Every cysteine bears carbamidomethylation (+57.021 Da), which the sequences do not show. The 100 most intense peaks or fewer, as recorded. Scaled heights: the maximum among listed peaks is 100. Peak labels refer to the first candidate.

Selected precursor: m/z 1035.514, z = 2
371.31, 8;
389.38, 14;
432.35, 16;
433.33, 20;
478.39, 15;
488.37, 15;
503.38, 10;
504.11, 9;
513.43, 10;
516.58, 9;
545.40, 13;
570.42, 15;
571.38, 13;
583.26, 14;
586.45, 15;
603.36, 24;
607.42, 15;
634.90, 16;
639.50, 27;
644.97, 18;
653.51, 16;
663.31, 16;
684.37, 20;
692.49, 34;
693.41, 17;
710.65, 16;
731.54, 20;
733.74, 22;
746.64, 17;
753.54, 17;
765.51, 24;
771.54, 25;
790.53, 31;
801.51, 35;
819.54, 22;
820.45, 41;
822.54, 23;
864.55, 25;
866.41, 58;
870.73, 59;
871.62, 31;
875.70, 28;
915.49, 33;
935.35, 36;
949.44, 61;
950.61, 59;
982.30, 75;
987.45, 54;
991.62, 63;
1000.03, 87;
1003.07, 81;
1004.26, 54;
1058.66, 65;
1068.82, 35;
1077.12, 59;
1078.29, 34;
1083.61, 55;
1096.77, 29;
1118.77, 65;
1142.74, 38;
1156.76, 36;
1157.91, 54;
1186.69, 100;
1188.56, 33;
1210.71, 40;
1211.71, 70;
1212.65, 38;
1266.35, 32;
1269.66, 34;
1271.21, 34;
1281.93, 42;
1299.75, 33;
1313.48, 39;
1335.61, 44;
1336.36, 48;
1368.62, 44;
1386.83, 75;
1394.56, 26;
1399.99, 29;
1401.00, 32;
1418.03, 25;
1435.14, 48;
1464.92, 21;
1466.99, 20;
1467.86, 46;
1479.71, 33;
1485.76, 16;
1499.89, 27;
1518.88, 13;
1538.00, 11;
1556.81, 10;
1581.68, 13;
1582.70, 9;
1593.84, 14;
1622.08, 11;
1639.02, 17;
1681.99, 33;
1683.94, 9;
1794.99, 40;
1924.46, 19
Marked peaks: y3-18 = 371.31, y3 = 389.38, y4 = 488.37, y5-17 = 586.45, y5 = 603.36, b6 = 684.37, b7 = 771.54, y7 = 801.51, b8-18 = 866.41, y17^2 = 915.49, y9 = 987.45, y10 = 1058.66, b10 = 1083.61, y11 = 1186.69, b12 = 1269.66, y12 = 1299.75, b13 = 1368.62, y13 = 1386.83, b14 = 1467.86, y14 = 1499.89, b16 = 1681.99, b17 = 1794.99
Peptide: (pyro)-QENSELSLQAGEVVDVIEK - 0.99
Modified residues: cyclisation to pyroglutamate on the N-terminus | Theoretical neutral mass: 2069.0164 Da | Explained intensity: 27% | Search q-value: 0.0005 | Species: Homo sapiens | Residues whose order the peaks leave open: Q1-E2, N3-E5, G11-E12, E18-K19

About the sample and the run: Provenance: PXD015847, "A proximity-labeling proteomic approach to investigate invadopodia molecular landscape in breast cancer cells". In terms of species, the sample is from Homo sapiens. BioID proximity biotinylation was used to map the in-cell neighbours of the invadopodia protein Tks5 in MDA-MB-231 breast cancer cells seeded on gelatin. Biotinylated proteins captured from cells expressing full-length Tks5-BirA*, PX-domain-deleted Tks5-BirA* (short form, not localized to invadopodia) or BirA* alone were compared by label-free quantification, with biological duplicates each injected three times. Recorded for this sample: strain: MDA-MB-231; material: cells; extract: avidin pulldown of biotinylated proteins. Proteolysis: trypsin. Spectrometer: LTQ Orbitrap Velos. MS2 resolution: low (0.5 m/z tolerance).